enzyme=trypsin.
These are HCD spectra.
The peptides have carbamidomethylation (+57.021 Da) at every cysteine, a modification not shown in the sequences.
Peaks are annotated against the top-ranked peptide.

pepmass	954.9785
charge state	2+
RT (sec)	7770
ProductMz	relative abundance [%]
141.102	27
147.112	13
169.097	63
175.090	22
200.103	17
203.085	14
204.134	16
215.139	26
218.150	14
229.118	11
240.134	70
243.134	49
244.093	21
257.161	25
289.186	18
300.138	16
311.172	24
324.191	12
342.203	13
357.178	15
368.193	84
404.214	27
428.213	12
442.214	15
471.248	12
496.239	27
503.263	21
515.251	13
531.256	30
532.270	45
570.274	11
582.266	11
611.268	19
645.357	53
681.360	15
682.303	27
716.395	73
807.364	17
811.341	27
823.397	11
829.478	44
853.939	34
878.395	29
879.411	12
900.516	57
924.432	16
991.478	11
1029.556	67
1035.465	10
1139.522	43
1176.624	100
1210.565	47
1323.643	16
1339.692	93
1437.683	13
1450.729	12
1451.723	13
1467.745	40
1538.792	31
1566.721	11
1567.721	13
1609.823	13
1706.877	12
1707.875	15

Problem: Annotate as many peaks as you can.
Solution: 147.112: y1; 218.150: y2; 289.186: y3; 404.214: y4; 532.270: y5; 645.357: y6; 716.395: y7; 829.478: y8; 900.516: y9; 1029.556: y10; 1176.624: y11; 1339.692: y12; 1467.745: y13; 1538.792: y14; 1609.823: y15; 1706.877: y16; 853.939: y16 2+; 203.085: b2; 300.138: b3; 442.214: b5; 570.274: b6; 515.251: y5-NH3; 1450.729: y13-NH3; 175.090: a2; 141.102: int PA-CO; 169.097: int PA; 200.103: int AQ; 240.134: int PAA; 244.093: int QD; 357.178: int LQD; 368.193: int PAAQ; 428.213: int ALQD; 531.256: int PAAQY; 1451.723: y13-NH3 iso1; 1707.875: y16 iso1

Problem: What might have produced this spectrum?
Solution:
* AMPAAQYFEAIALQDAAK (confidence 99%)

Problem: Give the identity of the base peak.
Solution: Ion y11 is the peak at m/z 1176.624: the last 11 residues (FEAIALQDAAK), charge 1+.